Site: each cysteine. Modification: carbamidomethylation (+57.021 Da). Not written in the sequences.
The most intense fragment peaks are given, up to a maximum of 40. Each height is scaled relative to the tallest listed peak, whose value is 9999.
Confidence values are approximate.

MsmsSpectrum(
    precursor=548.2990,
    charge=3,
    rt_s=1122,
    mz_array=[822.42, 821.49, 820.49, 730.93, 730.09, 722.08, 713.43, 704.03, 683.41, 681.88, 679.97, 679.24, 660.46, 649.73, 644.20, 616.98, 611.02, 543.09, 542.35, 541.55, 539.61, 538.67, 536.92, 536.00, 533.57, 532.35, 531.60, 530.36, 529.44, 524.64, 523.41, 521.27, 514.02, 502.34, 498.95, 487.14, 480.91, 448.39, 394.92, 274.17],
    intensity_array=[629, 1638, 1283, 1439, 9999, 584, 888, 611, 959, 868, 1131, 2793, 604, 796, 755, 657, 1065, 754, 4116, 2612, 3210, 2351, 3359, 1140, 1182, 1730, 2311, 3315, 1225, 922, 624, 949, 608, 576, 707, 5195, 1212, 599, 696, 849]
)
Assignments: y5++ at 274.17 | y7++ at 394.92 | y4 at 448.39 | y9++ at 480.91 | y13+++ at 487.14 | y5-NH3 at 530.36 | p-H2O+++ at 542.35 | y11++ at 611.02 | y6 at 660.46 | y12++ at 679.24 | b6 at 683.41 | y13++ at 730.09
Candidates: {"AITHMEGDKLVSTIK": 0.99}
Calculated mass: 1641.8760 Da; Precursor error: -0.5 ppm; Bonds covered: 8 of 14; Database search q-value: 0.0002; Protein match: Fatty acid-binding protein, liver (FABP1, F6UL59); Protein positions: 81-95; Measured neutral mass: 1641.875 Da

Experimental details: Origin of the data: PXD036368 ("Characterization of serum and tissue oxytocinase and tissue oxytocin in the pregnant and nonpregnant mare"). Source organism: Equus caballus. The digest was prepared with trypsin. MS used: Orbitrap Fusion. Fragments were measured at unit resolution, so match them within 0.5 m/z.